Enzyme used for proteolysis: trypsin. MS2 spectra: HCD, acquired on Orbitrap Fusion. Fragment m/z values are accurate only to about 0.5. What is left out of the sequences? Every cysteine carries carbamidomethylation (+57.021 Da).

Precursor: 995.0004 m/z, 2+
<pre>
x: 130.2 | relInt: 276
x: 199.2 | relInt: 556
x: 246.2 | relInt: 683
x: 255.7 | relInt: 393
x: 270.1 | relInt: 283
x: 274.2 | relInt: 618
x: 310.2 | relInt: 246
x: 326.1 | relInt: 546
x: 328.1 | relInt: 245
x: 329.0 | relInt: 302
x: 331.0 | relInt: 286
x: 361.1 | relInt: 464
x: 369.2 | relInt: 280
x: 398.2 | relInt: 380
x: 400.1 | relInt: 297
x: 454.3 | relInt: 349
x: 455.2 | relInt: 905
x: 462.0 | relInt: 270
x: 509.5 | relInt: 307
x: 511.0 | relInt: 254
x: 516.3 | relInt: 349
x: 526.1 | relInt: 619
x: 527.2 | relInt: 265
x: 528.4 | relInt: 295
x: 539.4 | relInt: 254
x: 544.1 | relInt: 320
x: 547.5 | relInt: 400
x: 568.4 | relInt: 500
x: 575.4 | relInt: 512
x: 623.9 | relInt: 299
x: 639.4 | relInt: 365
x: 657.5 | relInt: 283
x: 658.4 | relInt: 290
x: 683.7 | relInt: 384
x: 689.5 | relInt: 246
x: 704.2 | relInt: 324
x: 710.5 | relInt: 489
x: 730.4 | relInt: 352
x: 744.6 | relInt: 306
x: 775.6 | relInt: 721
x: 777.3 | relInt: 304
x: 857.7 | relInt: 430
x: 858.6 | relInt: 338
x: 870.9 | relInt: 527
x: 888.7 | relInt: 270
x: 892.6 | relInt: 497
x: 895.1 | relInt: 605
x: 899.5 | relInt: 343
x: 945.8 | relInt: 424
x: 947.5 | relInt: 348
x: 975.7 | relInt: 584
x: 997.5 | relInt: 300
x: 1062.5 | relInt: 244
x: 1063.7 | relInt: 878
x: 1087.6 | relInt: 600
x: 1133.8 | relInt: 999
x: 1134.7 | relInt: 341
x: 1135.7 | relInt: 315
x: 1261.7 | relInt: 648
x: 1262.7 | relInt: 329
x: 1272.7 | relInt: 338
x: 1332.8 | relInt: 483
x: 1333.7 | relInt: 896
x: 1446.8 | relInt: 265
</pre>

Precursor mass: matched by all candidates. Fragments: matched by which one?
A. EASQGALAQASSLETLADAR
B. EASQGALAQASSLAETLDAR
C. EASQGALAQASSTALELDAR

B. Matches (b and y ions) = 12 for A, 14 for B and 11 for C.

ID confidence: 99%
Peak labels: 246.2 y2, 270.1 b3-18, 361.1 y3, 398.2 b4-18, 455.2 b5-18, 575.4 y5, 639.4 b7-18, 657.5 b7, 704.2 y6, 710.5 b8-18, 775.6 y7, 888.7 y8, 895.1 y18^2+, 975.7 y9, 1062.5 y10, 1133.8 y11, 1134.7 y11 13C, 1261.7 y12, 1262.7 y12 13C, 1332.8 y13